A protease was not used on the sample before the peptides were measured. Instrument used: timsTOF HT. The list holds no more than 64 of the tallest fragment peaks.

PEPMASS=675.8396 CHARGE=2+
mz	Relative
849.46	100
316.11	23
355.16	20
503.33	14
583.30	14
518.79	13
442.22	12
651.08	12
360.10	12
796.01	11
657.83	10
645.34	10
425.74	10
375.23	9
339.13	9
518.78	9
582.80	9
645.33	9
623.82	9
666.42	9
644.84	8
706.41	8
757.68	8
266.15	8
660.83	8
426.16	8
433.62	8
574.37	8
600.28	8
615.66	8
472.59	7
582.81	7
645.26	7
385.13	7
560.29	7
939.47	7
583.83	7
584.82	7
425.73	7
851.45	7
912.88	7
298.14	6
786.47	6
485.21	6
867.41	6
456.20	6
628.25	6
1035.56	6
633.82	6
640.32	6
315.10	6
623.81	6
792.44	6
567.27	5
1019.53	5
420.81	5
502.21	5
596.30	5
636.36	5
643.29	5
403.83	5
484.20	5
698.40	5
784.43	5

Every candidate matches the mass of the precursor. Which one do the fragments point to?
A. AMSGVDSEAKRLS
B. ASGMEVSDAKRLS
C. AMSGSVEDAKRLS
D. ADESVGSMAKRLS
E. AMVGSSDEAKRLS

Best fit: D
Series b and y, matched ions: 4 for A, 4 for B, 4 for C, 10 for D and 4 for E.

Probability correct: 0.99
Interpreted peaks:
849.46 y8
316.11 b3
503.33 y4
375.23 y3
582.80 y11^2
574.37 y5
385.13 b4-H2O
628.25 b7-H2O
1035.56 y10
640.32 y12^2
792.44 y7
502.21 b5
484.20 b5-H2O